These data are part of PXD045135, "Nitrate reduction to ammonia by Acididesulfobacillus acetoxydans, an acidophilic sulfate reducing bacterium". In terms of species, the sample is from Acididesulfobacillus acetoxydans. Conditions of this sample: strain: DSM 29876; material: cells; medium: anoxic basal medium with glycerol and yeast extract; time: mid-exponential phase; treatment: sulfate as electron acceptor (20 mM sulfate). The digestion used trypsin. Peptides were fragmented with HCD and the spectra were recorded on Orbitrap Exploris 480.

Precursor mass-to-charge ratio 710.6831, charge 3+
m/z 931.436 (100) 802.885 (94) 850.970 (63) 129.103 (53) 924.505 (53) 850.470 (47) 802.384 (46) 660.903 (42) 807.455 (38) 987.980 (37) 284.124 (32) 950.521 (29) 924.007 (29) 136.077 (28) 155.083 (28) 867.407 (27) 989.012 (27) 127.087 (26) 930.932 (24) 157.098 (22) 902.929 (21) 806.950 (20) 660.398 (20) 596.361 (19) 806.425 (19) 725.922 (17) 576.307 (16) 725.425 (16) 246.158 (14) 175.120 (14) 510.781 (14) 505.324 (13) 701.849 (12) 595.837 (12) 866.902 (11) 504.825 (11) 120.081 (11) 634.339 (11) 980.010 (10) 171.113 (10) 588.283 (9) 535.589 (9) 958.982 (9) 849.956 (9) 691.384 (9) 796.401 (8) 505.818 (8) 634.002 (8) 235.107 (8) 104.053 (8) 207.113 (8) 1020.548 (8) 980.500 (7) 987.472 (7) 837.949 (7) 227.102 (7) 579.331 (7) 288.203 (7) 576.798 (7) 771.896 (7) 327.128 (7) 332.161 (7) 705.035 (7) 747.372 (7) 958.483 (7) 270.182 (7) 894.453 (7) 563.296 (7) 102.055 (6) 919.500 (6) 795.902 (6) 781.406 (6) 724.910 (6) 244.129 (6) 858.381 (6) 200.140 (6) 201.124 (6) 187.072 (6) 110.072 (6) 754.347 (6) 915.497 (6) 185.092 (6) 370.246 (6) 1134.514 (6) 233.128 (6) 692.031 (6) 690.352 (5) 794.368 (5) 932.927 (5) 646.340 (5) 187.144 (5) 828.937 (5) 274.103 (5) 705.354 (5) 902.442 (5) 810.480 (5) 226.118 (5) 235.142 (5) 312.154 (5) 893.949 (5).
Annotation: 175.120 -> y1+ +R | 246.158 -> y2+ +A | 802.384 -> y13++ | 866.902 -> y14++ +E | 930.932 -> y16++ +GA | 987.472 -> y17++ +L | 157.098 -> b2+ +GV | 270.182 -> b3+ +L | 858.381 -> y14-NH3++ | 129.103 -> a2+ | 102.055 -> Imm-E | 104.053 -> Imm-M
Peptide matches:
  GVLGAEPWTEGMREEIEAR, very likely, 90%
Modified residues: none; Formula: C91H144N26O31S; Monoisotopic mass: 2129.0212 Da; Mass error: +3.0 ppm; Bonds covered: 6 of 18; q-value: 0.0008; Measured neutral mass: 2129.027 Da